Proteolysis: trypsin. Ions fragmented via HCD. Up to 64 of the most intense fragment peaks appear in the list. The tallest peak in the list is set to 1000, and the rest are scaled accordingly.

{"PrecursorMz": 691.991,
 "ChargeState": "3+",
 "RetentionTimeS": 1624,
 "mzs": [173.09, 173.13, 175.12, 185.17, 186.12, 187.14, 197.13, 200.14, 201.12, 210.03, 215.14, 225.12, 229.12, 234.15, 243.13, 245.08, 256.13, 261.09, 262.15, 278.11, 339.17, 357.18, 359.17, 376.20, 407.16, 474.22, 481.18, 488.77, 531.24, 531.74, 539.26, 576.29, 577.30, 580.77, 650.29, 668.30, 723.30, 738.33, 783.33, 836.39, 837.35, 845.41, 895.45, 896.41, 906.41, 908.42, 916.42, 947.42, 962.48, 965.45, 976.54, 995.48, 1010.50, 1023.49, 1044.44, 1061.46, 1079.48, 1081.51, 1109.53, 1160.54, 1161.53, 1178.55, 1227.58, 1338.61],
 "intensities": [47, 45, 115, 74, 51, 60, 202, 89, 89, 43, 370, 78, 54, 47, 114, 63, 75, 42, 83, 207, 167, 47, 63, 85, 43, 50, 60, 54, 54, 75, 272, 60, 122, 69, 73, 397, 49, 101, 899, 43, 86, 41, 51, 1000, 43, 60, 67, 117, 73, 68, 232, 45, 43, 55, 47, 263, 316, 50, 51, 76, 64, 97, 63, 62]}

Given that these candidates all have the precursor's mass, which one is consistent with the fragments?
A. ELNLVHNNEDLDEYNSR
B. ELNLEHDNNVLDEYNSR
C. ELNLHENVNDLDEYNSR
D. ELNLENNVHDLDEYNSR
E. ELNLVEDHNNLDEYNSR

The peptide is ELNLEHDNNVLDEYNSR (B).

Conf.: 0.99
Ions assigned:
mz,ion
175.12,y1
201.12,internal-LD-CO
215.14,a2
225.12,b2-H2O
229.12,internal-LD
243.13,b2
245.08,internal-DE
262.15,y2
278.11,internal-YN
339.17,b3-H2O
357.18,b3
359.17,y3-NH3
376.20,y3
407.16,internal-EYN
474.22,b8-H2O^2+
481.18,internal-HDNN
531.24,b9-H2O^2+
531.74,b9-NH3^2+
539.26,y4
580.77,b10-H2O^2+
650.29,y5-H2O
668.30,y5
738.33,y12^2+
783.33,y6
896.41,y7
916.42,y15^2+
947.42,b8-H2O
965.45,b8
995.48,y8
1061.46,b9-H2O
1079.48,b9
1109.53,y9
1160.54,b10-H2O
1161.53,b10-NH3
1178.55,b10
1338.61,y11